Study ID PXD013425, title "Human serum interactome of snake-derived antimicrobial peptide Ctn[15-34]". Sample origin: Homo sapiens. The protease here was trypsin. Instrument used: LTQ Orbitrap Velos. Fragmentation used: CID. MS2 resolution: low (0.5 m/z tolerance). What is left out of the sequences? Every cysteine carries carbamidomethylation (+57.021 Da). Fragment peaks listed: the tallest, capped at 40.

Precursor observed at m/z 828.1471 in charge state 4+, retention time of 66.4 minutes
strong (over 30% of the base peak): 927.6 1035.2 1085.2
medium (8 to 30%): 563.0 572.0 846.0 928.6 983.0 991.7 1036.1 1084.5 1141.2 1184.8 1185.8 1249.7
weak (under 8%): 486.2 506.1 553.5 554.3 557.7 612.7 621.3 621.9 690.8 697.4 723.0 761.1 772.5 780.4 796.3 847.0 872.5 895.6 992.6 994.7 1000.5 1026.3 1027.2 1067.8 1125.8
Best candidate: QAKEPCVESLVSQYFQTVTDYGKDLM[Oxidation]EK, probability 90%
Mods: oxidation on M26
Chemical formula: C144H225N35O50S2
Monoisotopic mass: 3308.5581 Da
Precursor mass error: +0.4 ppm
From protein: Apolipoprotein A-II (APOA2, P02652)
Location: 24-51
Taxon: Homo sapiens
Residues whose order the peaks leave open: Q1-P5, C6-E8, Q16-K28
Interpreted peaks: y17²⁺ 1035.2; y15²⁺ 927.6; y16²⁺ 991.7; y18²⁺ 1084.5; y14²⁺ 846.0; y20²⁺ 1184.8; b10²⁺ 572.0; y19²⁺ 1141.2; b11²⁺ 621.3; y13²⁺ 772.5; b7-NH3 796.3; b6-NH3 697.4; b5 554.3